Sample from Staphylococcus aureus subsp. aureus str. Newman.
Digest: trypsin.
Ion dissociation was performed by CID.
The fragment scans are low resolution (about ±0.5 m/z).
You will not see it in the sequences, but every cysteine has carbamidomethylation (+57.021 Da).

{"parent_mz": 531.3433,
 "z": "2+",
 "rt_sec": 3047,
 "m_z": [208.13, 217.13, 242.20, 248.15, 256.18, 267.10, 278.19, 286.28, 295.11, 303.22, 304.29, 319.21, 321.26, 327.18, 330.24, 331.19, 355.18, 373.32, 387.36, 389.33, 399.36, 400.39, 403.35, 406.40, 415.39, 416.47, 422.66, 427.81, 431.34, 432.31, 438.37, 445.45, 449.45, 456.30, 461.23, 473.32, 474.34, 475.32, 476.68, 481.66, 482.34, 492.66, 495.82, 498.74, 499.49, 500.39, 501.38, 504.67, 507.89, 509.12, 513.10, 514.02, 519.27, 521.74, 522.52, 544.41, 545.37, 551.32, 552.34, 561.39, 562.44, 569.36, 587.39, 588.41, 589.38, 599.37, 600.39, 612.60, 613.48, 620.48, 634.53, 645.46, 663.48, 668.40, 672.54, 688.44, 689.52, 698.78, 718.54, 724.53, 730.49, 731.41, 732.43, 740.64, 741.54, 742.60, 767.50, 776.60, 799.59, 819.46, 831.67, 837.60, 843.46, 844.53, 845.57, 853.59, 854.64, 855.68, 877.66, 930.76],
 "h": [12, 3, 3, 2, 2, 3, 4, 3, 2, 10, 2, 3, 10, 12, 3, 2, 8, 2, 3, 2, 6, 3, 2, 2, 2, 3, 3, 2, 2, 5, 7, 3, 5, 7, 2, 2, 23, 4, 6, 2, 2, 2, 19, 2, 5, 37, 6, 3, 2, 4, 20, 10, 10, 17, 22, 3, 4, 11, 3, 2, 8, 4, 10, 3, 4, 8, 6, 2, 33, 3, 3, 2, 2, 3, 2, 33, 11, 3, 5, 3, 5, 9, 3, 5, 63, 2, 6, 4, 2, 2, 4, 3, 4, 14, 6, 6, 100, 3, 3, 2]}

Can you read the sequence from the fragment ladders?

In neutral form, the 2+ precursor at m/z 531.3433 has a mass of 1060.672 Da.

y series read C-terminus first; origin at water plus a proton (19.018):
y 286.28: +267.26 = an unassigned stretch
y 399.36: +113.08 = L/I
y 500.39: +101.03 = T
y 613.48: +113.09 = L/I
y 741.54: +128.06 = K/Q
y 854.64: +113.10 = L/I
Remainder from the last y ion to MH+: 207.04 = an unassigned stretch

b series, read from the N-terminus, beginning at a proton (1.007):
b 208.13: +207.12 = an unassigned stretch
b 321.26: +113.13 = L/I
b 449.45: +128.19 = K/Q
b 562.44: +112.99 = L/I
b 663.48: +101.04 = T
b 776.60: +113.12 = L/I
b 877.66: +101.06 = T
The gap from the last b ion to the whole peptide (MH+, less water) is 166.01, which corresponds to an unassigned stretch

Combined: <207.12>L(K/Q)LTLT<166.01>. These steps give only the mass of each gap. Any L could be I.

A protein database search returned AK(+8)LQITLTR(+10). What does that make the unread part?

Gap 207.12 -> AK(+8) (207.146)
Gap 166.01 -> R(+10) (166.109)
Its calculated mass is 1060.672 Da, and the precursor gives 1060.672.

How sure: confident
Peak assignments: y2 at 286.28, y3 at 399.36, y4 at 500.39, y5 at 613.48, y6 at 741.54, y7 at 854.64, y8^2 at 495.82, b2 at 208.13, b3 at 321.26, b4 at 449.45, b5 at 562.44, b6 at 663.48, b7 at 776.60, b8 at 877.66, y4-H2O at 482.34, y6-NH3 at 724.53, y7-NH3 at 837.60, b3-H2O at 303.22, b4-NH3 at 432.31, b5-H2O at 544.41, b6-H2O at 645.46, parent-H2O^2 at 522.52, y4+i at 501.38, y6+i at 742.60, y7+i at 855.68